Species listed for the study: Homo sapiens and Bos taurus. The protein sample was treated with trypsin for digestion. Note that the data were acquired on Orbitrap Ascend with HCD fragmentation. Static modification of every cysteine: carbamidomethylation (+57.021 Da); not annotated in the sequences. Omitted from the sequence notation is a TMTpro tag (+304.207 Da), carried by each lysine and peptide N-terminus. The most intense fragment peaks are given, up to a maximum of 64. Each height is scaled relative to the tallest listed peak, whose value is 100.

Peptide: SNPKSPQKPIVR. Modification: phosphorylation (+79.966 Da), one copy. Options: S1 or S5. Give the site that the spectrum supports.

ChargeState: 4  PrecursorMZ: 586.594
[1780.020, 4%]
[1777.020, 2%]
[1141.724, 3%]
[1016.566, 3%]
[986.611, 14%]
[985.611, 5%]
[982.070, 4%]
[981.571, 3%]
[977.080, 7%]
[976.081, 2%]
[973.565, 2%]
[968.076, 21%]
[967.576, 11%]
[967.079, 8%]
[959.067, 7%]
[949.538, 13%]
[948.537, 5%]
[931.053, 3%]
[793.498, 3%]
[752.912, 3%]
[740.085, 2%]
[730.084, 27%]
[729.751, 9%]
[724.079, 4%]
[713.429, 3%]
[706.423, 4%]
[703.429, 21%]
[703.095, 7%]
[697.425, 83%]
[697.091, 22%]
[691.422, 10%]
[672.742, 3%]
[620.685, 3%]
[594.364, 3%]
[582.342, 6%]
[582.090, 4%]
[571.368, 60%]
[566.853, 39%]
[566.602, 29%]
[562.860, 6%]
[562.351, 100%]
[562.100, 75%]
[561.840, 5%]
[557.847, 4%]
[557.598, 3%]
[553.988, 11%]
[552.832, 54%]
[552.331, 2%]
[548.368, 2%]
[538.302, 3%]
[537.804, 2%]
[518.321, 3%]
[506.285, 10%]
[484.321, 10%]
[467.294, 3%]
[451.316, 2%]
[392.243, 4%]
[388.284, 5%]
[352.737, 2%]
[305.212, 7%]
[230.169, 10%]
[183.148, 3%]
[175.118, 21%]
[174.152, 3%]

The modification is located at S5, i.e. SNPKS(+79.97)PQKPIVR. Modification at S5 explains b(1) at 392.243, b(2) at 506.285 and b(4)^2 at 518.321; modification at S1 does not.

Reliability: 0.99
Fragment matches:
175.118,y(1)
484.321,y(4)
1141.724,y(7)
571.368,y(7)^2
392.243,b(1)
506.285,b(2)
518.321,b(4)^2
620.685,b(8)^3
467.294,y(4)-NH3
562.860,y(7)-NH3^2
552.832,b(5)-H3PO4^2
986.611,b(10)-H3PO4^2
562.100,p-H3PO4^4
582.090,p-H2O^4
582.342,p-NH3^4
305.212,whole tag
562.351,p-H3PO4^4 iso1